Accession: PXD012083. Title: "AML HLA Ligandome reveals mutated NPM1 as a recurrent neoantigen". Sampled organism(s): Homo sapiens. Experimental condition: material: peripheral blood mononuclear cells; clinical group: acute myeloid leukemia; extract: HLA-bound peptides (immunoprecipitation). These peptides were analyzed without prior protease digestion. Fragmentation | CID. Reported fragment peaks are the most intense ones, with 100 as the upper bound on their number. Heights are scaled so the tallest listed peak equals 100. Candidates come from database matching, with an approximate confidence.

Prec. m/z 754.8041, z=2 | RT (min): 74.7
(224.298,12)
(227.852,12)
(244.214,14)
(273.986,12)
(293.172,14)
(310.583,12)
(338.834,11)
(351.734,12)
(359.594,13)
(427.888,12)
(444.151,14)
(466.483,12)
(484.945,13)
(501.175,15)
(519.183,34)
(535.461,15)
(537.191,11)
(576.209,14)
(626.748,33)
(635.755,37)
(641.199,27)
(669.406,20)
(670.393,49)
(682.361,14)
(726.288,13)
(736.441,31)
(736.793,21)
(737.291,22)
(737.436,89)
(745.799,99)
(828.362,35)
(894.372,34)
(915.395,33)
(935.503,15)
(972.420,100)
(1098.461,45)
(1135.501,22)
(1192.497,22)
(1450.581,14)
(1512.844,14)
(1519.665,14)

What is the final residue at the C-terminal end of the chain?
Tyrosine, written Y.

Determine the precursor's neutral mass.
Taking the proton mass 1.00728 off the m/z and then multiplying by 2 gives 1507.594 Da.

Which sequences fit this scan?
GGSDGYGSGRGFGDGY
Confidence: 99%

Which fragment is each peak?
b6-H2O	519.183
b6	537.191
b7-H2O	576.209
b14-H2O^2	626.748
b14^2	635.755
y15^2	726.288
precursor-H2O^2	745.799
y8	828.362
b10	894.372
y9	915.395
y10	972.420
b12	1098.461
y11	1135.501
y12	1192.497

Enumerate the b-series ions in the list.
b6, b10, b12 and b14.

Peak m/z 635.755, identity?
m/z 635.755 is due to b14^2, that is, the first 14 residues (GGSDGYGSGRGFGD), charge 2+.

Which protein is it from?
Heterogeneous nuclear ribonucleoproteins A2/B1 (HNRNPA2B1, P22626), residues 229 to 244.